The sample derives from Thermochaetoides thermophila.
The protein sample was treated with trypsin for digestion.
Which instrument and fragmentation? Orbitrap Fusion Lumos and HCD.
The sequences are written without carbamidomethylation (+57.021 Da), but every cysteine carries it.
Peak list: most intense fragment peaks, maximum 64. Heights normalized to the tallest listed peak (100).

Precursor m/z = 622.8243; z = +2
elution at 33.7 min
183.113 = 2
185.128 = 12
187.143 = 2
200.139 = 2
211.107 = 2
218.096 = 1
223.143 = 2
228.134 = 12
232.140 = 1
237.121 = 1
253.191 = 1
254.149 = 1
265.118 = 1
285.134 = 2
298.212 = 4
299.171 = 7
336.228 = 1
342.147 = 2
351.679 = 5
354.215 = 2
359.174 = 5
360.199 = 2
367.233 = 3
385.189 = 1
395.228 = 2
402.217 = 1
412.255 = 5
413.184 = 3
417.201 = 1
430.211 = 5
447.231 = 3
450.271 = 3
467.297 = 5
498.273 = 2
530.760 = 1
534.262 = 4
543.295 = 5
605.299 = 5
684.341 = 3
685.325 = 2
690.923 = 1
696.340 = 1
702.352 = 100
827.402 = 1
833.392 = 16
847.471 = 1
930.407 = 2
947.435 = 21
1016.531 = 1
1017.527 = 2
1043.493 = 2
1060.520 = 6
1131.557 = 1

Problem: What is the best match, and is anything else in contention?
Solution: LALNMPASSGAGR
Posterior probability: 0.99
Not ruled out: none

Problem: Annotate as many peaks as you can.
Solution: 185.128 -> b2 | 200.139 -> internal LN-CO | 228.134 -> internal LN | 232.140 -> y2 | 298.212 -> b3 | 299.171 -> internal ALN | 351.679 -> y8++ | 359.174 -> internal LNM | 360.199 -> y4 | 395.228 -> b4-NH3 | 412.255 -> b4 | 417.201 -> y9++ | 430.211 -> internal ALNM | 447.231 -> y5 | 530.760 -> y11++ | 534.262 -> y6 | 543.295 -> b5 | 605.299 -> y7 | 684.341 -> y8-H2O | 685.325 -> y8-NH3 | 702.352 -> y8 | 833.392 -> y9 | 930.407 -> y10-NH3 | 947.435 -> y10 | 1043.493 -> y11-NH3 | 1060.520 -> y11 | 1131.557 -> y12